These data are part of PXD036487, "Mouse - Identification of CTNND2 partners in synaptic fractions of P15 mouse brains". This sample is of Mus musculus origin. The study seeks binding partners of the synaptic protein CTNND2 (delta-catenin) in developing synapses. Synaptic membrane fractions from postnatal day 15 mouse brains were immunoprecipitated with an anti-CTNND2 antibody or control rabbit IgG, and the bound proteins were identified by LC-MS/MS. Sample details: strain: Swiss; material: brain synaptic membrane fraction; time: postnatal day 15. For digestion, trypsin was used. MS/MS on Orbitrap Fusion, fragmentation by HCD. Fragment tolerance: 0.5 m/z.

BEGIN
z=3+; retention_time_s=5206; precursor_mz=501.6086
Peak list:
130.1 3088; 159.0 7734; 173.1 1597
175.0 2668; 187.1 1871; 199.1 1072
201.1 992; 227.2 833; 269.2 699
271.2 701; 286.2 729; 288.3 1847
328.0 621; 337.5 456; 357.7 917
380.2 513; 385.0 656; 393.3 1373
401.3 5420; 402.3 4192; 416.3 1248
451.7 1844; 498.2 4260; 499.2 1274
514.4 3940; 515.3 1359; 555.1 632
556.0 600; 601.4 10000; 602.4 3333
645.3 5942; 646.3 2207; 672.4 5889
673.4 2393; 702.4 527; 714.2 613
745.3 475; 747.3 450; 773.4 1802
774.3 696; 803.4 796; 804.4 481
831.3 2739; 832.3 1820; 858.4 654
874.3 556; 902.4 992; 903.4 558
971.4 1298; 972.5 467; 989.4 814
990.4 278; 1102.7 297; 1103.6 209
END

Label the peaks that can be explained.
- 159.0: imm W
- 175.0: y1
- 201.1: y3 2+
- 269.2: b2-NH3
- 271.2: y2-NH3
- 286.2: b2
- 288.3: y2
- 401.3: y3
- 416.3: b6 2+
- 451.7: b7 2+
- 498.2: b4
- 499.2: b4 13C
- 514.4: y4
- 515.3: y4 13C
- 601.4: y5
- 602.4: y5 13C
- 645.3: b5
- 646.3: b5 13C
- 672.4: y6
- 673.4: y6 13C
- 831.3: b6
- 832.3: b6 13C
- 858.4: y7
- 902.4: b7
- 903.4: b7 13C
- 971.4: b8-H2O
- 972.5: b8-H2O 13C
- 989.4: b8
- 990.4: b8 13C

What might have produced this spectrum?
ERPDFWASLLLR
Chance of being right: 99%
Competing matches: nothing close

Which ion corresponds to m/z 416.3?
Assignment for m/z 416.3: b6 2+, i.e. the first 6 residues (ERPDFW), charge 2+.

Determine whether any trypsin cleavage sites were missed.
No missed sites.

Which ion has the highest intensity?
You are looking at y5 at m/z 601.4, which corresponds to the last 5 residues (SLLLR), charge 1+.

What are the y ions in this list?
y1, y2, y3, y4, y5, y6 and y7.